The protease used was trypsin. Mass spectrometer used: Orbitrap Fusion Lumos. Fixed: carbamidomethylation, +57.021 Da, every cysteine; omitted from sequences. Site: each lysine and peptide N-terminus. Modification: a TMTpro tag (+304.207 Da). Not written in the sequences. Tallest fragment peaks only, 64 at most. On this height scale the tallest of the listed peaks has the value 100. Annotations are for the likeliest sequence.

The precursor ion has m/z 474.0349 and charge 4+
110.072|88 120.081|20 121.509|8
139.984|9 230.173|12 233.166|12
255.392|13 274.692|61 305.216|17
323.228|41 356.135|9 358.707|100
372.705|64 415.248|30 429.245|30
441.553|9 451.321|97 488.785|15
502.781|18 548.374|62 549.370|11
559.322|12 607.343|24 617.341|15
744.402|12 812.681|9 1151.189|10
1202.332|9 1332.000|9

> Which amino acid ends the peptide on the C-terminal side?
That is lysine (K).

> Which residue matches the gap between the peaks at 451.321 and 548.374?
Gap: 97.053 | Match: proline (P) | Residue mass: 97.053

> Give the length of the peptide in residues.
11 amino acid residues.

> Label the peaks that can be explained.
y1 +K at 451.321 | y2 +P at 548.374 | y2++ at 274.692 | b3 +SSQ at 607.343 | b4 +H at 744.402 | b4++ at 372.705 | b5++ +L at 429.245 | b6++ +F at 502.781 | b7++ +L at 559.322 | H immonium at 110.072 | F immonium at 120.081 | cleaved tag at 305.216

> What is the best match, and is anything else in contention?
SSQHLFLDLPK
Match confidence: 0.99

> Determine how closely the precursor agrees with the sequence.
The m/z should be 474.0327 in theory, so the error is +4.6 ppm.